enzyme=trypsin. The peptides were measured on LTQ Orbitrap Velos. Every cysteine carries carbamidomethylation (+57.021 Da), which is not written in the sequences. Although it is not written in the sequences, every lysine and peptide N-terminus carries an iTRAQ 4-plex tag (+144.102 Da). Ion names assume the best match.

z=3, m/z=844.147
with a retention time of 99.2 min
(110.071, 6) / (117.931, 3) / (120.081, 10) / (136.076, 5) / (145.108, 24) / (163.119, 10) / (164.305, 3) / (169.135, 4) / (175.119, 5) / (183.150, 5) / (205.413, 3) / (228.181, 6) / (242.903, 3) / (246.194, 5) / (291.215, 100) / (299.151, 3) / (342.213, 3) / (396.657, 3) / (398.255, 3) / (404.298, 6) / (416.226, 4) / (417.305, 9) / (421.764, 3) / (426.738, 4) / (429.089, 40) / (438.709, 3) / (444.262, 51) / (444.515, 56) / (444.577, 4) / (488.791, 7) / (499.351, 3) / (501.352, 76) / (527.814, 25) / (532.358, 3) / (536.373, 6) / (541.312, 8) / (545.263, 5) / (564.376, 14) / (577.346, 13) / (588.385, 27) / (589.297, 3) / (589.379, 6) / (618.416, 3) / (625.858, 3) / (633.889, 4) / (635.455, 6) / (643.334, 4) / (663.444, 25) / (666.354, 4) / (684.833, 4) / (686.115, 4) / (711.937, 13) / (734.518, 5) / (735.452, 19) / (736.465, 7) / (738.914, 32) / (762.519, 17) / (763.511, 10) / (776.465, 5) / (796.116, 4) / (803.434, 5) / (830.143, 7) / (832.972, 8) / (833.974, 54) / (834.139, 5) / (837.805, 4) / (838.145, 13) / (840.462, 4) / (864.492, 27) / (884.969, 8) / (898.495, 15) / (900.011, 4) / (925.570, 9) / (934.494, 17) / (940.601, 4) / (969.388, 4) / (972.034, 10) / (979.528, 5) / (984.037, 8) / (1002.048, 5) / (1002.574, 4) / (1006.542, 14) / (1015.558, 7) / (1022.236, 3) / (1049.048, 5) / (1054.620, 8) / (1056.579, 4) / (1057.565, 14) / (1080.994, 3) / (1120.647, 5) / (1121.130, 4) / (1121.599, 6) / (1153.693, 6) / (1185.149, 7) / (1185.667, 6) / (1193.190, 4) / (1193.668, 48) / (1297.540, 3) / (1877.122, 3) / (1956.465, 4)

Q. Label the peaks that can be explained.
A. y1+ (291.215), y2+ (404.298), y3+ (501.352), y4+ (588.385), y5+ (735.452), y6+ (864.492), y7+ (979.528), y11++ (738.914), y12++ (803.434), y13++ (884.969), y14++ (934.494), y15++ (984.037), y16++ (1057.565), b1+ (417.305), b2+ (564.376), b3+ (663.444), b4+ (762.519), b5+ (925.570), b6+ (1054.620), b6++ (527.814), b7+ (1153.693), b7++ (577.346), b8++ (633.889), b9++ (711.937), b10++ (776.465), b11++ (833.974), b12++ (898.495), b13++ (972.034), b14++ (1015.558), y16-NH3++ (1049.048), b14-H2O++ (1006.542), a2+ (536.373), a3+ (635.455), a4+ (734.518), prec-H2O+++ (838.145), imm F (120.081), imm Y (136.076), intact tag (145.108), y4+ 13C (589.379), y5+ 13C (736.465), b4+ 13C (763.511)

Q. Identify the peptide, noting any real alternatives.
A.
- KFVVYEVLREDEFSPLK, confident, 99%

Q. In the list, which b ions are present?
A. b1, b2, b3, b4, b5, b6, b7, b8, b9, b10, b11, b12, b13 and b14.

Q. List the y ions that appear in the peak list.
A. y1, y2, y3, y4, y5, y6, y7, y11, y12, y13, y14, y15 and y16.

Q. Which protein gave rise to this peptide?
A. UDP-N-acetylhexosamine pyrophosphorylase (UAP1, Q16222), residues 391 to 407.

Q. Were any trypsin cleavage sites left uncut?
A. 2: after K1 and R9.